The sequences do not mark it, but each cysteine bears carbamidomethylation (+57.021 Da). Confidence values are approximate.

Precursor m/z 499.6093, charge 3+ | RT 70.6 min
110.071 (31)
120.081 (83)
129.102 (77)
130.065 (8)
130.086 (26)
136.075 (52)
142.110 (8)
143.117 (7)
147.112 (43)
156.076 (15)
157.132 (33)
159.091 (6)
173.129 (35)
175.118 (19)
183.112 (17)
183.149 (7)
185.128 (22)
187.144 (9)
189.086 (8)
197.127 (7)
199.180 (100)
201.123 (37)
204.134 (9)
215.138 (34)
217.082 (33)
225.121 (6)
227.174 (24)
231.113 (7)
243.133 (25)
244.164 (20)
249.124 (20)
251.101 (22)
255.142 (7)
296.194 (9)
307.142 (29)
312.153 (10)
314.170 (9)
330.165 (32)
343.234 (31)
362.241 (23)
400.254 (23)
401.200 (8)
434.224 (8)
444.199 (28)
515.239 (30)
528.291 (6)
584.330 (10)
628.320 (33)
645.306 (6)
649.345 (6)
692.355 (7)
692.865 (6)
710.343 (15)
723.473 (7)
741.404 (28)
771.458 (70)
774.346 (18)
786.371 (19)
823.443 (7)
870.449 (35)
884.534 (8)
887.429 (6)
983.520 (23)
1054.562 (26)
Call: LSELALELLAHCK
Est. probability: 99%
PTMs: only the fixed ones
Error: -0.5 ppm
Bond coverage: 11 of 12
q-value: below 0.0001
Organism: Nasonia vitripennis
Order not fixed by the main ion series: L1-S2
Matched peaks: [(147.112, "y1 +K"), (307.142, "y2 +C"), (444.199, "y3 +H"), (515.239, "y4 +A"), (628.320, "y5 +L"), (741.404, "y6 +L"), (870.449, "y7 +E"), (983.520, "y8 +L"), (1054.562, "y9 +A"), (584.330, "y10++ +L"), (201.123, "b2 +LS"), (330.165, "b3 +E"), (129.102, "y1-H2O"), (130.086, "y1-NH3"), (183.112, "b2-H2O"), (312.153, "b3-H2O"), (173.129, "a2"), (314.170, "int(ELA)"), (401.200, "int(SELA)"), (110.071, "H immonium")]

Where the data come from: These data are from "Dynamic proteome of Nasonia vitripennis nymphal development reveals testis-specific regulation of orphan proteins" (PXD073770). Biological source: Nasonia vitripennis. Digestion enzyme: trypsin. What were the spectra measured on? Q Exactive HF.